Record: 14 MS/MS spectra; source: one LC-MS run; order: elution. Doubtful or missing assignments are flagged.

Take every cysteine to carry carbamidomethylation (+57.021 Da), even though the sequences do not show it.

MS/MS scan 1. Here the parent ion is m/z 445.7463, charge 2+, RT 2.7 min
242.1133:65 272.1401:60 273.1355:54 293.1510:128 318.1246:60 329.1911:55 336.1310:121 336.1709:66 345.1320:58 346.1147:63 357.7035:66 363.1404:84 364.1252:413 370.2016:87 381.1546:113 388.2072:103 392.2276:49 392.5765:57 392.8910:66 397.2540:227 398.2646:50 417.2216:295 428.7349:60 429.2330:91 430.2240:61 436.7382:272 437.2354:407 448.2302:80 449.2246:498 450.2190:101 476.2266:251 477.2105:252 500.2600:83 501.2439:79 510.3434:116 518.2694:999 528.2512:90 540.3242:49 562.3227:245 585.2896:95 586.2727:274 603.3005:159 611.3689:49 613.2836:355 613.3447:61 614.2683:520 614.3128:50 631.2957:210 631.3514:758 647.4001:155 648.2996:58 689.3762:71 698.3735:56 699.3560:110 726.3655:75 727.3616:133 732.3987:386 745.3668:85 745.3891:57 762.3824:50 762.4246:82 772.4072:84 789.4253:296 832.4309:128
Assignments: -
What it could be: no reliable match

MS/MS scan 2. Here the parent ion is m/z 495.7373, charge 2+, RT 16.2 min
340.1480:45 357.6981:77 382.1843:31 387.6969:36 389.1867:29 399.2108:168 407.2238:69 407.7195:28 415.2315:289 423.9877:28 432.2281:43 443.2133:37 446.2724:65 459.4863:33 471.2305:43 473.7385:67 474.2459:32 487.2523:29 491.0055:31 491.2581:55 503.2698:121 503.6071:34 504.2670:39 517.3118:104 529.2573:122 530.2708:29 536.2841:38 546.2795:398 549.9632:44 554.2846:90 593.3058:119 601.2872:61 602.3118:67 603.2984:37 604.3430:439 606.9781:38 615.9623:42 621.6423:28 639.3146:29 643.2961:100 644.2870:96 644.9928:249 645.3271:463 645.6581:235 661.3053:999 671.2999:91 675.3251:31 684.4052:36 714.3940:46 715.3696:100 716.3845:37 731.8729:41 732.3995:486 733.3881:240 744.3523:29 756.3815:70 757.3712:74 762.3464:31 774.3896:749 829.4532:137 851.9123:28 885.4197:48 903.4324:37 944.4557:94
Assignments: y5 = 661.3053 | y6 = 774.3896 | y4 = 546.2795 | y3 = 399.2108 | y4-NH3 = 529.2573 | y5-H2O = 643.2961 | y6-H2O = 756.3815 | y7-H2O = 885.4197 | y7-H2O++ = 443.2133 | y7 = 903.4324 | y6++ = 387.6969 | y3-NH3 = 382.1843
What it could be:
* SEIDFSHR	probable
PTMs: none
Bond coverage: 5 of 7

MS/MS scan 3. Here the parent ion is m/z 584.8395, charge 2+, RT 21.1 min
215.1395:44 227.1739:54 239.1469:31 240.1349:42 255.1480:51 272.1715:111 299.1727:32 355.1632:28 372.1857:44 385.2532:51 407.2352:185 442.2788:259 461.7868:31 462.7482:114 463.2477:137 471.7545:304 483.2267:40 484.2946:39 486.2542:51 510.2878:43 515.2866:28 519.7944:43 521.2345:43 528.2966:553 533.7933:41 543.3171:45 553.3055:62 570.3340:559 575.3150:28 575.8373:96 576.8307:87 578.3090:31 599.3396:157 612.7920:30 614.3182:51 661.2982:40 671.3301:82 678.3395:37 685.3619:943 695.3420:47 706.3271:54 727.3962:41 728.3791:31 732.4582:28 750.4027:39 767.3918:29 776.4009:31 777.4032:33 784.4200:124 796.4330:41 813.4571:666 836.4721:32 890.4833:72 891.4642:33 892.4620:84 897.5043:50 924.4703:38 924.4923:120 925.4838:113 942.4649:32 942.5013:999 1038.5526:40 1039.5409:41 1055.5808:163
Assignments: y8 = 942.5013 | y7 = 813.4571 | y9++ = 528.2966 | y8++ = 471.7545 | y7++ = 407.2352 | y9 = 1055.5808 | b7 = 784.4200 | y8-H2O = 924.4923 | y8-H2O++ = 462.7482 | y2 = 272.1715 | parent-H2O++ = 575.8373 | b2 = 227.1739 | y3 = 385.2532 | y2-NH3 = 255.1480 | b8 = 897.5043 | y7-NH3 = 796.4330 | y9-NH3 = 1038.5526 | b7-NH3 = 767.3918
What it could be:
* LIENQSVIPR	unlikely
* LINEQSVIPR	unlikely
These differ by one swap of neighbours.

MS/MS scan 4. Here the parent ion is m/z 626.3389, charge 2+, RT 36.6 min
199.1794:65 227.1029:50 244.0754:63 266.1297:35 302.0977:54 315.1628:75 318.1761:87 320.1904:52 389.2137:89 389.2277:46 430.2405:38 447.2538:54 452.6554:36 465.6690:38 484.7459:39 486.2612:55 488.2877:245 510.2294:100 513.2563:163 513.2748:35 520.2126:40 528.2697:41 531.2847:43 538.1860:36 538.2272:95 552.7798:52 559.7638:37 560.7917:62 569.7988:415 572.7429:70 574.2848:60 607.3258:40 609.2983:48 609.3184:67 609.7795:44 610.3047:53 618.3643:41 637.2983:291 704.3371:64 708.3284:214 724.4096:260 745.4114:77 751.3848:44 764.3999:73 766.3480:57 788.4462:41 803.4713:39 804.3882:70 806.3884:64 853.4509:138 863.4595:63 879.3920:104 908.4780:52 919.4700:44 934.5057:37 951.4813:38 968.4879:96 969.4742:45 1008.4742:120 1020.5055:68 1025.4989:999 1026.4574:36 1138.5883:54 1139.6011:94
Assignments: -
What it could be: unidentified

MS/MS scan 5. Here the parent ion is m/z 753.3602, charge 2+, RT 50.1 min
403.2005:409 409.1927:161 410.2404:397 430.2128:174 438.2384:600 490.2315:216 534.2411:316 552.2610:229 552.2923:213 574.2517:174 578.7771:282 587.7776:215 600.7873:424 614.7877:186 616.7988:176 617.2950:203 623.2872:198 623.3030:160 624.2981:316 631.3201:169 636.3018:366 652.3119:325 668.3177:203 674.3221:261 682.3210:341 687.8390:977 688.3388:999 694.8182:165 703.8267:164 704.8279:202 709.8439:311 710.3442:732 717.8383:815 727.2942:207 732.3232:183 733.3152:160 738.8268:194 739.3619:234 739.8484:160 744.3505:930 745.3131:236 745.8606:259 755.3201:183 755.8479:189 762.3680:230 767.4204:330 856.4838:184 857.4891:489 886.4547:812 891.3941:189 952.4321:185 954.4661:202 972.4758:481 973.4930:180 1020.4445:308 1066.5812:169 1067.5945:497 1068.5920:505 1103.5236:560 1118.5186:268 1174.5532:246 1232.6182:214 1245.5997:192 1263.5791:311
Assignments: -
What it could be: none found

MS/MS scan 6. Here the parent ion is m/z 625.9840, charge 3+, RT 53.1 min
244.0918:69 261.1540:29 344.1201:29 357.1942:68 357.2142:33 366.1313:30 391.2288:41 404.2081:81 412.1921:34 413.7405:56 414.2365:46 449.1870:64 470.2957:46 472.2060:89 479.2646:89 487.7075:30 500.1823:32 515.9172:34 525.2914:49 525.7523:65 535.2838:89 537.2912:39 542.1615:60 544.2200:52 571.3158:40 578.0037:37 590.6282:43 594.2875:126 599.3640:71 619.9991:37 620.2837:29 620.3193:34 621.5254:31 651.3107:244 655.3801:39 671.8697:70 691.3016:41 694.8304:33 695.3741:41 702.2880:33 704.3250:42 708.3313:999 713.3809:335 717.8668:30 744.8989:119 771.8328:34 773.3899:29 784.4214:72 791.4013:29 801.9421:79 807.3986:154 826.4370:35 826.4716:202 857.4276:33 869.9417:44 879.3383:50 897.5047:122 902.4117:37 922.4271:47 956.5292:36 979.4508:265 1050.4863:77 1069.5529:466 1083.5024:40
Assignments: b7 = 713.3809 | y7 = 979.4508 | b8 = 826.4716 | b9 = 897.5047 | y12++ = 744.8989 | y8 = 1050.4863 | y8++ = 525.7523 | y11++ = 695.3741 | parent-NH3+++ = 620.3193
What it could be:
* NGESVLLIASKCNEWR	unlikely

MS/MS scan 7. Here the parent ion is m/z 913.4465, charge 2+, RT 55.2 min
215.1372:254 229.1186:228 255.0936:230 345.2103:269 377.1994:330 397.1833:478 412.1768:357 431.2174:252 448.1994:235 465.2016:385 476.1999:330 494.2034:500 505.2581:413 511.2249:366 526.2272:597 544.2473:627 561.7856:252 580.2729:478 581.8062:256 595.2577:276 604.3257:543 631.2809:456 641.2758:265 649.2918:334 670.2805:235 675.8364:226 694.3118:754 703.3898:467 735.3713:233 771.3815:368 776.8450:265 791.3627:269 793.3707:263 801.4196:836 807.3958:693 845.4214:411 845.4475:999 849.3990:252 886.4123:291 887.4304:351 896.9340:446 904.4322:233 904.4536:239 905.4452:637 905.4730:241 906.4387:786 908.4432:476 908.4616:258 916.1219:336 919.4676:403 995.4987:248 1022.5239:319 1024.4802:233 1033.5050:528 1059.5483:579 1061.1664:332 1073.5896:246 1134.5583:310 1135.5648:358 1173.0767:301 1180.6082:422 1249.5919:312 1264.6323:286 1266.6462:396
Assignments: y6 = 694.3118 | y7 = 807.3958 | b5-H2O = 544.2473 | y5 = 580.2729 | b6-H2O = 631.2809 | b6 = 649.2918 | y12 = 1264.6323 | parent-H2O++ = 904.4536 | b2 = 229.1186
What it could be:
* EVMTTSGTLVINNDGFK	likely

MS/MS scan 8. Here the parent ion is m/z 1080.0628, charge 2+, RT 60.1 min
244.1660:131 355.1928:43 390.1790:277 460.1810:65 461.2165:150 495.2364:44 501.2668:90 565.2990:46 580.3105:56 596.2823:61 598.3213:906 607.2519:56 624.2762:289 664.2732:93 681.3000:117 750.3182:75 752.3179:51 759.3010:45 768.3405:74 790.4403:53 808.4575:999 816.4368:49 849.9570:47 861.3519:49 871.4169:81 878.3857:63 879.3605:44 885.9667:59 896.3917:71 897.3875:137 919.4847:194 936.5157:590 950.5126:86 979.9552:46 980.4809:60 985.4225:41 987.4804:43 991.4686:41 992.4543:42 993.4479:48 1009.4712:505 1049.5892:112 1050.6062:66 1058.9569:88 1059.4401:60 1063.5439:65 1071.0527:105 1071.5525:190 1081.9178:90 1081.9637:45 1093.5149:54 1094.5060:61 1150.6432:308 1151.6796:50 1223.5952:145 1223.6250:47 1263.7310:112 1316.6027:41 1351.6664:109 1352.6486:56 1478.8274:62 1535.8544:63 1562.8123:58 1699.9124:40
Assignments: -
What it could be: no peptide assigned

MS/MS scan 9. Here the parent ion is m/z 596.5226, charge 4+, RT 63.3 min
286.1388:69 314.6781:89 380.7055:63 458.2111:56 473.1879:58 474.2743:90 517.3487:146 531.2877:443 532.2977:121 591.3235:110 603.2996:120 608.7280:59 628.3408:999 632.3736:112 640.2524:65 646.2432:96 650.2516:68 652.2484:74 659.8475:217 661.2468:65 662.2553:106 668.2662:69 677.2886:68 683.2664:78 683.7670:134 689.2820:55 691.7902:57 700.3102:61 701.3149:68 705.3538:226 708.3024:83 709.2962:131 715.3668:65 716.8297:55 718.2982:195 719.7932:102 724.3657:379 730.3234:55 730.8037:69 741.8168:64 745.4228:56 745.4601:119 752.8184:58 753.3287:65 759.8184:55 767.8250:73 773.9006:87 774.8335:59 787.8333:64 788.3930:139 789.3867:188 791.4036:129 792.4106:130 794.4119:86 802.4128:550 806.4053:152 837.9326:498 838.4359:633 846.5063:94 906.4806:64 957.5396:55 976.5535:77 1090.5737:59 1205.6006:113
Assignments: -
What it could be: none found

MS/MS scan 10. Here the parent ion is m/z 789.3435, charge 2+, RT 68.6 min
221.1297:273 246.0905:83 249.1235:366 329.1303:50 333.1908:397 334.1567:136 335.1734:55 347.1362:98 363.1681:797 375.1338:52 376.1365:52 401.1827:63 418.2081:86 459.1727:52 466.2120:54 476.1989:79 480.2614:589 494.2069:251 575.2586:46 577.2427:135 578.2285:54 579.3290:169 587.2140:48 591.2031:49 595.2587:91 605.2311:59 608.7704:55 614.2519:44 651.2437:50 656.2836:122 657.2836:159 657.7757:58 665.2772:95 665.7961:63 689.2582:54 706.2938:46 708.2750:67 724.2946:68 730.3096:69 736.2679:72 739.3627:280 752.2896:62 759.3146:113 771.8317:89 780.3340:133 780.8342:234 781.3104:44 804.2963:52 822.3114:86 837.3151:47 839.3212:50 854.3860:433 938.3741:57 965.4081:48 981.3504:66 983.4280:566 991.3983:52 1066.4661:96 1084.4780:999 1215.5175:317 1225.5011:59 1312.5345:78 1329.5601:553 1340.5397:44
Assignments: -
What it could be: no confident match

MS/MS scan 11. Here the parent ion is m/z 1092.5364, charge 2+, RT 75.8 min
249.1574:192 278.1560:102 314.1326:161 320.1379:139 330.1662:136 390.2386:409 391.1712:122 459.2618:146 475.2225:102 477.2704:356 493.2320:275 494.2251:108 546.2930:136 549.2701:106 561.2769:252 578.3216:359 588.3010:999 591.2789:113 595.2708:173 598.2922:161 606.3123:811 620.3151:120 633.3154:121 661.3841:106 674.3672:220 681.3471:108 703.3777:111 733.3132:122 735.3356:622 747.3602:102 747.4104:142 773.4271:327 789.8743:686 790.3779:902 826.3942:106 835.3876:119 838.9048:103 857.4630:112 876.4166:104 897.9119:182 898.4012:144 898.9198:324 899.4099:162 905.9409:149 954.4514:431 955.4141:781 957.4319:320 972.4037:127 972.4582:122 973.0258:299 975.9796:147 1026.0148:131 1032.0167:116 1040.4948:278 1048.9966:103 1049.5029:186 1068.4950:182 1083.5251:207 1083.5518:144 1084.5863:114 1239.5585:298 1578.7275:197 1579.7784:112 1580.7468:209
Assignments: -
What it could be: none found

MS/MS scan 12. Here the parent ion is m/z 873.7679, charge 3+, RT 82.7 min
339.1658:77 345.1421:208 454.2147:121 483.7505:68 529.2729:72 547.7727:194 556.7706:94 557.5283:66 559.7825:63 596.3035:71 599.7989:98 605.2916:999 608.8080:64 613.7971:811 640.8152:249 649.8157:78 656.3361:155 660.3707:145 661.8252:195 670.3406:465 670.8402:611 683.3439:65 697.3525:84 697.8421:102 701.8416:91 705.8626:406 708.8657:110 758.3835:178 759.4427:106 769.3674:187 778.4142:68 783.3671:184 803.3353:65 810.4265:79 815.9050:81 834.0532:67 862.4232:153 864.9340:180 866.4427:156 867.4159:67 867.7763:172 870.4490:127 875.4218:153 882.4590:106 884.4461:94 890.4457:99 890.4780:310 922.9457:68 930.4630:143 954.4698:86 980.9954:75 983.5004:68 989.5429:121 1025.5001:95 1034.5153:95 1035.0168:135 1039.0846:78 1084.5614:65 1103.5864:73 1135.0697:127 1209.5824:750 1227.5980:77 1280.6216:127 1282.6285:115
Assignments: -
What it could be: none found

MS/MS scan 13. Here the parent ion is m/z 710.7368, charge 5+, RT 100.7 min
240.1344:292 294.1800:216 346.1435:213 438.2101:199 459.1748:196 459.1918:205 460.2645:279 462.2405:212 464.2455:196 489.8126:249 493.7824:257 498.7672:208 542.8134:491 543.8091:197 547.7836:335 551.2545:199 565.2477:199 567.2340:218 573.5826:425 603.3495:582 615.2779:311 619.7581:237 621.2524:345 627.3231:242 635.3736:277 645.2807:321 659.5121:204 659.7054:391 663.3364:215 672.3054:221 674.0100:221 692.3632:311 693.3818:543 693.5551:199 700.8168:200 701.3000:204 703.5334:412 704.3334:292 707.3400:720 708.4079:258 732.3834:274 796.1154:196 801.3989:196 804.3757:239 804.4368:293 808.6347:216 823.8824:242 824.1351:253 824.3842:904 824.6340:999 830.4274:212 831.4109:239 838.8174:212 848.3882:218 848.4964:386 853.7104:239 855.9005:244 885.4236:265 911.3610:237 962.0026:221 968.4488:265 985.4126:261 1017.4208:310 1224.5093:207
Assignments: -
What it could be: not identified

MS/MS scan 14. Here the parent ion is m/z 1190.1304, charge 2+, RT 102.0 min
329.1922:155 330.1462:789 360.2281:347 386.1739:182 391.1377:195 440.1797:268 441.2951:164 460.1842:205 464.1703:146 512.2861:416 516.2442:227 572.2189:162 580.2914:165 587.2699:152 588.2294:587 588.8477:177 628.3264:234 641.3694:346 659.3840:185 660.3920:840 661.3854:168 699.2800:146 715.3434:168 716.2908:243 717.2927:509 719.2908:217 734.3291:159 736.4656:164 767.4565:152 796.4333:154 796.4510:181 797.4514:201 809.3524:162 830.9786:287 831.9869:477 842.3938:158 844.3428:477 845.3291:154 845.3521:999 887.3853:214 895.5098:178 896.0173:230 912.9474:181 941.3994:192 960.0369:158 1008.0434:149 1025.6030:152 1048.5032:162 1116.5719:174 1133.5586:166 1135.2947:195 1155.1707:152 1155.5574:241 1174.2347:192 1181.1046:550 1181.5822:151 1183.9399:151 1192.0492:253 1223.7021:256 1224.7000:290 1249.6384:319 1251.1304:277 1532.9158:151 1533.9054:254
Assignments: -
What it could be: no peptide assigned

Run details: Sample from Adineta vaga. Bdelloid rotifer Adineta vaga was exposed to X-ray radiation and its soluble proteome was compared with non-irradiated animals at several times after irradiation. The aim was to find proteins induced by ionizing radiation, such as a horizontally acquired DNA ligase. The sample: material: whole animal soluble protein extract. The proteins were cleaved with trypsin. Acquisition instrument: timsTOF Pro.